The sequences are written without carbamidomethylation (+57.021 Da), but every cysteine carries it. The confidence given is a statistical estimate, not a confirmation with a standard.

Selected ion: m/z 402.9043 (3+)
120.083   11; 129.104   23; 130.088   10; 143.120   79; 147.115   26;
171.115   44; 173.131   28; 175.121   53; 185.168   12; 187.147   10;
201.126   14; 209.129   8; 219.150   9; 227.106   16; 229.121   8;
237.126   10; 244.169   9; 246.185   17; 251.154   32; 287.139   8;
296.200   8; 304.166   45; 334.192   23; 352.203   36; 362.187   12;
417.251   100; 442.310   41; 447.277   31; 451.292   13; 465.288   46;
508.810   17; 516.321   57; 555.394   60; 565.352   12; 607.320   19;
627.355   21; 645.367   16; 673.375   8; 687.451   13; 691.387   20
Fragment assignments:
y1 +R 175.121
y2 +E 304.166
y3 +I 417.251
y3++ 209.129
y4 +V 516.321
y5 +E 645.367
b2 +LH 251.154
b3 +T 352.203
b4 +L 465.288
b6 +PE 691.387
y2-NH3 287.139
y5-H2O 627.355
b3-H2O 334.192
b4-H2O 447.277
b6-H2O 673.375
internal EV-CO 201.126
internal PE 227.106
internal EV 229.121
First choice: LHTLPEVIER, firm
Formula: C54H91N15O16 | Calculated monoisotopic mass: 1205.6768 Da | Error: +11.8 ppm | Matched intensity: 53% | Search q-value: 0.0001 | Protein: GTPase Der (der, A0A2R8A0H8) | Species: Carnobacterium divergens | Measured neutral mass: 1205.691 Da | Order taken from the database: L1-H2

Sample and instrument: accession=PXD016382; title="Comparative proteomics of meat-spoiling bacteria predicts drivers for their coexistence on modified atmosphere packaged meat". Recorded for this sample: material: bacterial cells; medium: meat simulation medium; time: exponential growth phase. Cleavage enzyme: trypsin. Recorded with HCD fragmentation (instrument: Q Exactive HF-X).